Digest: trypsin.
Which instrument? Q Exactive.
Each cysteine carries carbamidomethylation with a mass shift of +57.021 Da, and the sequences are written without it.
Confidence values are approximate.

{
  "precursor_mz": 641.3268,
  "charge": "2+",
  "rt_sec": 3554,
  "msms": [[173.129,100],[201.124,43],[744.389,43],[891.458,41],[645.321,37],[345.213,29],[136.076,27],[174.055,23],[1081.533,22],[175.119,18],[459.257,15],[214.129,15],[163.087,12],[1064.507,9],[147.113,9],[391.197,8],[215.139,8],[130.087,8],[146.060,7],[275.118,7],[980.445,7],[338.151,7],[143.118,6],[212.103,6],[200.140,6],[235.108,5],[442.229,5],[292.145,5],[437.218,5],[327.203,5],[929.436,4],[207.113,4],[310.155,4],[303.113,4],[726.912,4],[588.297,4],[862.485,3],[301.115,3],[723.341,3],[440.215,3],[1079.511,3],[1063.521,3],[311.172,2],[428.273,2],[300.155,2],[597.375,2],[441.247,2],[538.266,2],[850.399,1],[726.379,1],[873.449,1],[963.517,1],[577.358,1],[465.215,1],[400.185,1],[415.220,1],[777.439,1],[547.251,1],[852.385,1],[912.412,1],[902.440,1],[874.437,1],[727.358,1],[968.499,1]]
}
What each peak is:
y1 +K: 147.113
y3 +PT: 345.213
y4 +N: 459.257
y5 +E: 588.297
y6 +G: 645.321
y7 +V: 744.389
y8 +F: 891.458
y9 +W[Trp->Kynurenin]: 1081.533
b2 +TV: 201.124
b3 +W[Trp->Kynurenin]: 391.197
b4 +F: 538.266
y1-NH3: 130.087
y3-H2O: 327.203
y4-H2O: 441.247
y4-NH3: 442.229
y7-H2O: 726.379
y7-NH3: 727.358
y8-H2O: 873.449
y8-NH3: 874.437
y9-H2O: 1063.521
y9-NH3: 1064.507
a2: 173.129
internal NP: 212.103
internal GEN: 301.115
internal W[Trp->Kynurenin]F-CO: 310.155
internal W[Trp->Kynurenin]F: 338.151
internal VGEN: 400.185
internal VW[Trp->Kynurenin]F: 437.218
Ranking:
1) TVW[Trp->Kynurenin]FVGENPTK (confidence 90%)
Monoisotopic mass: 1280.6401 Da | Mass error: -0.8 ppm | Share of listed intensity explained: 68% | Order taken from the database: T1-V2, P9-T10